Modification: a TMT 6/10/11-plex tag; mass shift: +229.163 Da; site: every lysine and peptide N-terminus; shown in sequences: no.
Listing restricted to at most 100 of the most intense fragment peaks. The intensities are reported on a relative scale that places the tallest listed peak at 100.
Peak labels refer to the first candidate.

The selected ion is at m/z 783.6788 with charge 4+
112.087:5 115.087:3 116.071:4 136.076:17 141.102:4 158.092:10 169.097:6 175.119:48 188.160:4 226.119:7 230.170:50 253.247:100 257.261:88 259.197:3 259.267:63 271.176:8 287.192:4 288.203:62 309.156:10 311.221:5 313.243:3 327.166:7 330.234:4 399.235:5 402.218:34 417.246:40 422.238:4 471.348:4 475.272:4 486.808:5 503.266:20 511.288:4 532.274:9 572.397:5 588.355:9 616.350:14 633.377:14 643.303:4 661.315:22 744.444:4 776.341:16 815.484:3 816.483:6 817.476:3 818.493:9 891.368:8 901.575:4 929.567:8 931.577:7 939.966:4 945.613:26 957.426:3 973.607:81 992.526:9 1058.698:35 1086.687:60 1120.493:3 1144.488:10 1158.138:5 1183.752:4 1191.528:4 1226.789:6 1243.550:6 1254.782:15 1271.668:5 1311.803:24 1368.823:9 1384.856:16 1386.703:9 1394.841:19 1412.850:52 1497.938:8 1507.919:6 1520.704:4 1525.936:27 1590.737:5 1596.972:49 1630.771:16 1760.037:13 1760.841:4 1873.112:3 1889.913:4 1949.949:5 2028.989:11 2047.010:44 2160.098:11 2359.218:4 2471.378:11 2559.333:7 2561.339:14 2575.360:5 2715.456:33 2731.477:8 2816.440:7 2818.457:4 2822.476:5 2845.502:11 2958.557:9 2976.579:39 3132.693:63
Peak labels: 175.119 = y1, 288.203 = y2, 417.246 = y3, 2845.502 = y23, 287.192 = b1, 402.218 = b2, 503.266 = b3, 616.350 = b4, 973.607 = b5, 1086.687 = b6, 1183.752 = b7, 1254.782 = b8, 1311.803 = b9, 1412.850 = b10, 1525.936 = b11, 1596.972 = b12, 1760.037 = b13, 1873.112 = b14, 2715.456 = b21, 158.092 = y1-NH3, 271.176 = y2-NH3, 399.235 = y3-H2O, 643.303 = y5-NH3, 2028.989 = y18-NH3, 1394.841 = b10-H2O, 1507.919 = b11-H2O, 259.197 = a1, 475.272 = a3, 588.355 = a4, 945.613 = a5, 1058.698 = a6, 1226.789 = a8, 1384.856 = a10, 1497.938 = a11, 141.102 = PA-CO internal, 169.097 = PA internal, 226.119 = PAG internal, 327.166 = PAGT internal, 471.348 = IK internal, 511.288 = PAGTIA internal, 572.397 = TIK internal, 112.087 = imm R-NH3, 136.076 = imm Y, 230.170 = intact tag
First choice: GDTIKLPAGTIAYLVNRDDNEELR (90%)
Theoretical neutral mass: 3130.7028 Da | Precursor mass error: -5.3 ppm | Cleavages seen: 17 of 23 | Observed mass: 3130.686 Da | Residues whose order the peaks leave open: V15-E21

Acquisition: Source organism: Lathyrus oleraceus subsp. oleraceus. Recorded for this sample: material: seed protein isolate. The digesting enzyme was trypsin. Note that the instrument was Q Exactive.